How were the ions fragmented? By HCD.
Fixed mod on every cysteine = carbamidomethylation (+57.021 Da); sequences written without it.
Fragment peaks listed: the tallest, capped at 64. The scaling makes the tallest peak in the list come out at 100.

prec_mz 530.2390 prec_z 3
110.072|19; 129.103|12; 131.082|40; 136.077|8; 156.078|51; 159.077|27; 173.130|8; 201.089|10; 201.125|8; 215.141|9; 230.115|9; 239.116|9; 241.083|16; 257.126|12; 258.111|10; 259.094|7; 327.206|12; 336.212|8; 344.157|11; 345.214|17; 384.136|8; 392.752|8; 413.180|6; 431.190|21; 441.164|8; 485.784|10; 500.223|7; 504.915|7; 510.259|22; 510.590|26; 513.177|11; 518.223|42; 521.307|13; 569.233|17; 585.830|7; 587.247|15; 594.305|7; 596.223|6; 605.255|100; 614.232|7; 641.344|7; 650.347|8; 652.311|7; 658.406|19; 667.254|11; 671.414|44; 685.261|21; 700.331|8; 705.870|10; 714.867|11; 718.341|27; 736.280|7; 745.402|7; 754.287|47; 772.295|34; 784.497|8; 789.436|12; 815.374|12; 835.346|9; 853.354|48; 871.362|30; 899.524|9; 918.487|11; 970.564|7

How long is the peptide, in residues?
It has 15 residues.

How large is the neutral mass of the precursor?
First m/z − 1.00728, then × 3: 1587.695 Da.

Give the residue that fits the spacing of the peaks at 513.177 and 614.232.
Spacing 101.055 -> threonine (T), residue mass 101.048.

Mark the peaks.
mz,ion
156.078,y1 +H
257.126,y2 +T
344.157,y3 +S
431.190,y4 +S
518.223,y5 +S
605.255,y6 +S
718.341,y7 +L
384.136,b3 +MDH
513.177,b4 +E
614.232,b5 +T
685.261,b6 +A
772.295,b7 +S
871.362,b8 +V
239.116,y2-H2O
413.180,y4-H2O
587.247,y6-H2O
700.331,y7-H2O
596.223,b5-H2O
667.254,b6-H2O
754.287,b7-H2O
853.354,b8-H2O
131.082,internal AS-CO
159.077,internal AS
173.130,internal LS-CO
201.125,internal LS
110.072,imm. H

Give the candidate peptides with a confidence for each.
MDHETASVLSSSSTH
ID confidence: almost certain, 99%

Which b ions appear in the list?
b3, b4, b5, b6, b7 and b8.

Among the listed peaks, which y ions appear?
y1, y2, y3, y4, y5, y6 and y7.

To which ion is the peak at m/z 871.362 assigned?
The identity of the m/z 871.362 peak is b8: the first 8 residues (MDHETASV), charge 1+.

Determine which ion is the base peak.
m/z 605.255 is identified as y6, representing the last 6 residues (SSSSTH), charge 1+.